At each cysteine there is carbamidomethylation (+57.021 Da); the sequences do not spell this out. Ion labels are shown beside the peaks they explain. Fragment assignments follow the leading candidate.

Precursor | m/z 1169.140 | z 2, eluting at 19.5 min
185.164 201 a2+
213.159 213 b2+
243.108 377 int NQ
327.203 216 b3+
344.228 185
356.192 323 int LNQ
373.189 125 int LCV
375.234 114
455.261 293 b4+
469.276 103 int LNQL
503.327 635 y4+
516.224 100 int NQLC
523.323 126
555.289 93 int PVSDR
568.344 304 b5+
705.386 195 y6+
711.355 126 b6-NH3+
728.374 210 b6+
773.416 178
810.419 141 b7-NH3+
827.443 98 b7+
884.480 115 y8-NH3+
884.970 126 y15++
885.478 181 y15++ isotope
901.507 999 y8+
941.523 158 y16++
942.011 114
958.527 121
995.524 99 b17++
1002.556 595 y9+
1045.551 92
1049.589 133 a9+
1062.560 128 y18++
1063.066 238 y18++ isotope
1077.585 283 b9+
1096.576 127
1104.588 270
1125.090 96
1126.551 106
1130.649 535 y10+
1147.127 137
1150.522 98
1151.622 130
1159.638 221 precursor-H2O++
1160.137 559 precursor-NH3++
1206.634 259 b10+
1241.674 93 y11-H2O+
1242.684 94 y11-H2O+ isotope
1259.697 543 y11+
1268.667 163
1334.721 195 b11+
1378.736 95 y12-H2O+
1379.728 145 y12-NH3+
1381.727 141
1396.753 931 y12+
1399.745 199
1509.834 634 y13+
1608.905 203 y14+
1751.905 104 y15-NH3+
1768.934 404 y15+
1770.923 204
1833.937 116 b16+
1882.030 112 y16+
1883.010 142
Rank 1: VLNQLCVLHEKTPVSDRVTK picked at isotope +1
Certainty: 90%
PTMs: only the fixed ones
Theoretical neutral mass: 2335.2682 Da
Share of listed intensity explained: 81%
Cleavages seen: 14 of 19
Protein match: Albumin (ALB, P02768)
Measured neutral mass: 2336.265 Da (M+1 peak)
Stretches of unproven order: V1-L2, P13-V14, S15-D16, V18-K20

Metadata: The sample was prepared from Homo sapiens. Sample details: material: lung tissue; clinical group: adjacent non-tumor lung; method: label-free LC-MS/MS, Q Exactive, basic reversed-phase fractionation; fraction: bRPLC fraction 09. Spectra were acquired by HCD fragmentation.